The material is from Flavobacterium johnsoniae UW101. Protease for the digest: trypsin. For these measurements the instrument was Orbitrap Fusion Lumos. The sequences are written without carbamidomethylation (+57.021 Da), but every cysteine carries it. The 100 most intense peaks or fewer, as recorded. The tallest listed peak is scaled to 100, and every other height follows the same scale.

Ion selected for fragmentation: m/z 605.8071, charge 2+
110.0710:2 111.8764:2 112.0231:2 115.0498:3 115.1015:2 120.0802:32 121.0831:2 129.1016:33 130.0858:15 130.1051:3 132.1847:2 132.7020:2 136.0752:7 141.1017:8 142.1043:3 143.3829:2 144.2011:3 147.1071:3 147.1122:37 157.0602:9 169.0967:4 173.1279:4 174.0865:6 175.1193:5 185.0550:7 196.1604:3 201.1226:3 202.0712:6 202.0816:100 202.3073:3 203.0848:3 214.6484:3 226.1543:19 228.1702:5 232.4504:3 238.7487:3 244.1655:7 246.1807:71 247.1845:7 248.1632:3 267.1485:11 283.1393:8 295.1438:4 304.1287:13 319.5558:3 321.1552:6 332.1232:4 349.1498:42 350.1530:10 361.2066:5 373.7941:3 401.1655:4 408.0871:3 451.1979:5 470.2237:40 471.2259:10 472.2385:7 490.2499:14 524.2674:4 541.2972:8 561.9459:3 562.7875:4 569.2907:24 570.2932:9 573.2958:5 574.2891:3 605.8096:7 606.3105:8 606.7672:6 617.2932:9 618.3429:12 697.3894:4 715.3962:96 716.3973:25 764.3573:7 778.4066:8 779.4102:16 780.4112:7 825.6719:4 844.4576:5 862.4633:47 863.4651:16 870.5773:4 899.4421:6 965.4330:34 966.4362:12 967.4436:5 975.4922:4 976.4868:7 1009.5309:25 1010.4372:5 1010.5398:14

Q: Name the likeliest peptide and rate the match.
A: SNFFPKEDVK
Reliability: firm, 99%

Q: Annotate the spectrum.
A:
mz,ion
147.1122,y1
246.1807,y2
361.2066,y3
490.2499,y4
618.3429,y5
715.3962,y6
862.4633,y7
1009.5309,y8
202.0816,b2
349.1498,b3
965.4330,b8
129.1016,y1-H2O
130.0858,y1-NH3
228.1702,y2-H2O
472.2385,y4-H2O
697.3894,y6-H2O
844.4576,y7-H2O
185.0550,b2-NH3
332.1232,b3-NH3
174.0865,a2
321.1552,a3
605.8096,prec 2+
226.1543,int. PK
267.1485,int. FF-CO
295.1438,int. FF
470.2237,int. PKED
569.2907,int. PKEDV
120.0802,imm(F)
121.0831,imm(F) iso1
130.1051,y1-H2O iso1
203.0848,b2 iso1
247.1845,y2 iso1
350.1530,b3 iso1
471.2259,int. PKED iso1
570.2932,int. PKEDV iso1
606.3105,prec 2+ iso1
716.3973,y6 iso1
863.4651,y7 iso1
966.4362,b8 iso1
967.4436,b8 iso2
1010.5398,y8 iso1

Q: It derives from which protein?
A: Diaminopimelate epimerase (dapF, A5FP09), residues 22 to 31.

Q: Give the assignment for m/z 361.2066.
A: The peak at m/z 361.2066 belongs to y3, i.e. the last 3 residues (DVK), charge 1+.